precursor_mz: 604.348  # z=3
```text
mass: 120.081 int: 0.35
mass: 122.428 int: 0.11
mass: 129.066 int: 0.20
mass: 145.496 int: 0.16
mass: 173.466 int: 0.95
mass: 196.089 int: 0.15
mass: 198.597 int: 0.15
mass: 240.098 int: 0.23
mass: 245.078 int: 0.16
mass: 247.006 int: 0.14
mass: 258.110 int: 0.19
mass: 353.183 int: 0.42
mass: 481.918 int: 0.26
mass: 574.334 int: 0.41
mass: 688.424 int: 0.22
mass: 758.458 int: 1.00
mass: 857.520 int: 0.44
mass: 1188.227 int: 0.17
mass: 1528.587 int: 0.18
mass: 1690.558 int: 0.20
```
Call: EQLLLDELVALVNK(cm)R (prob. 35%); alternatively none of these (prob. 65%)
Peaks accounted for: 758.458 = y_6+, 857.520 = y_7+, 353.183 = b_3-H2O+, 574.334 = y_4+, 240.098 = b_2-H2O+, 258.110 = b_2+, 245.078 = internal DE

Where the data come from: Sample species: Homo sapiens. Conditions of this sample: material: immortalized podocytes, streptavidin pulldown; treatment: BioID bait Rac1; genotype: nucleotide-free mutant. Proteolysis was carried out with trypsin. The data come from Orbitrap Fusion.